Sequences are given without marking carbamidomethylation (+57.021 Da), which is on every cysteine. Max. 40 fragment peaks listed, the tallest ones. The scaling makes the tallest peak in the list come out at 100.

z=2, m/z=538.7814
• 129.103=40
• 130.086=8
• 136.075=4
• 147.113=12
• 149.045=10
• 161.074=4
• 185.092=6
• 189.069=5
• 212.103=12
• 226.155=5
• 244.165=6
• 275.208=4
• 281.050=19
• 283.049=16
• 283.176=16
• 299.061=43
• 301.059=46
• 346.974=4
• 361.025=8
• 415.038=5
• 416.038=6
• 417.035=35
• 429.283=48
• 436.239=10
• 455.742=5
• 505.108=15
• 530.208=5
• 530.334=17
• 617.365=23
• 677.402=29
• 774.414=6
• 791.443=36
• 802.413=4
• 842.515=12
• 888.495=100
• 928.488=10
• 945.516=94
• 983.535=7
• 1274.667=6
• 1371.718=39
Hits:
  MGPNFTPGKK, probability 0.99
Modified residues: none | Molecular formula: C48H77N13O13S | Precursor mass error: -0.2 ppm | Intensity explained: 58% | Bonds covered: 8 of 9 | Neutral mass: 1075.548 Da | Specificity: one end was not made by the enzyme | Order not fixed by the main ion series: P7-G8
Annotation:
- 129.103: y1-H2O
- 130.086: y1-NH3
- 147.113: y1
- 161.074: a2
- 189.069: b2
- 212.103: internal-PN
- 275.208: y2
- 283.176: internal-PGK
- 429.283: y4
- 436.239: y8-NH3²⁺
- 530.208: b5-NH3
- 530.334: y5
- 677.402: y6
- 774.414: y7-NH3
- 791.443: y7
- 888.495: y8
- 928.488: y9-NH3
- 945.516: y9

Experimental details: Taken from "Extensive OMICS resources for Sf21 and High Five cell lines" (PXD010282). Species listed for the study: Spodoptera frugiperda and Trichoplusia ni. Sample details: strain: High Five; material: cells; extract: tryptic peptides, high pH reversed-phase prefractionated; method: MaxQuant Andromeda peak list, HCD FTMS. Cleavage enzyme: trypsin. Fragment peaks have been charge-reduced to 1+ wherever their charge could be determined.